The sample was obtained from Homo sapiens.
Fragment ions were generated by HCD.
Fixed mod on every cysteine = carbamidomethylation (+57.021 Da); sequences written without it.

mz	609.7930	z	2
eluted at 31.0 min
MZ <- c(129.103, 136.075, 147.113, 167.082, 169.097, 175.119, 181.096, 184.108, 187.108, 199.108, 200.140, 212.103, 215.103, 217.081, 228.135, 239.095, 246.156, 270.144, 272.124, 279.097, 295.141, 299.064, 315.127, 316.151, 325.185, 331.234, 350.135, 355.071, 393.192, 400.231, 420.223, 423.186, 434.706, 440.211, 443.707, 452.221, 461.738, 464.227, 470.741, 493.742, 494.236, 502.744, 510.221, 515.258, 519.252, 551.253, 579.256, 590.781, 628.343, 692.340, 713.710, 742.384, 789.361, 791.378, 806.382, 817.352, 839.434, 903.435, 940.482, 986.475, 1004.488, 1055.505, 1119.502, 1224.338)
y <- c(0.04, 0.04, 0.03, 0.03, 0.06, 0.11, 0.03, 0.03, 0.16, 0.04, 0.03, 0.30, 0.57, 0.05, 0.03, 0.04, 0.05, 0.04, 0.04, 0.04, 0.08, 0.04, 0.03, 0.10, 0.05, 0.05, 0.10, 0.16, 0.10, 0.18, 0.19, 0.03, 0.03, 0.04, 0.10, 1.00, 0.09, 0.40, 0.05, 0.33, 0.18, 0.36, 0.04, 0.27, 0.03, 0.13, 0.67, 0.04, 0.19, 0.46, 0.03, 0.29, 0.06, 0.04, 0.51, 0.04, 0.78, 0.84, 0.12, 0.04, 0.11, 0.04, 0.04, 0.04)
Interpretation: VDTPNLDAM[+15.9949]AR (confidence 0.99)
Formula: C49H83N15O19S
Bonds covered: 10 of 10
Observed mass: 1217.571 Da
Residues the ladder does not order: none
Annotation:
- y1, 175.119
- internal TP-H2O, 181.096
- internal PN-CO, 184.108
- a2, 187.108
- internal TP, 199.108
- internal NL-CO, 200.140
- internal PN, 212.103
- b2, 215.103
- internal DT, 217.081
- internal NL, 228.135
- y2, 246.156
- b3, 316.151
- internal PNL, 325.185
- y3, 393.192
- y4-CH4SO, 400.231
- y8-CH4SO++, 420.223
- internal PNLD, 440.211
- y8-NH3++, 443.707
- y8++, 452.221
- y4, 464.227
- y9-H2O++, 493.742
- y9-NH3++, 494.236
- y9++, 502.744
- b5-NH3, 510.221
- y5-CH4SO, 515.258
- y10-H2O++, 551.253
- y5, 579.256
- y6-CH4SO, 628.343
- y6, 692.340
- y7-CH4SO, 742.384
- y7-NH3, 789.361
- y7, 806.382
- y8-CH4SO, 839.434
- y8, 903.435
- y9-CH4SO, 940.482
- y9-H2O, 986.475
- y9, 1004.488
- y10-CH4SO, 1055.505
- y10, 1119.502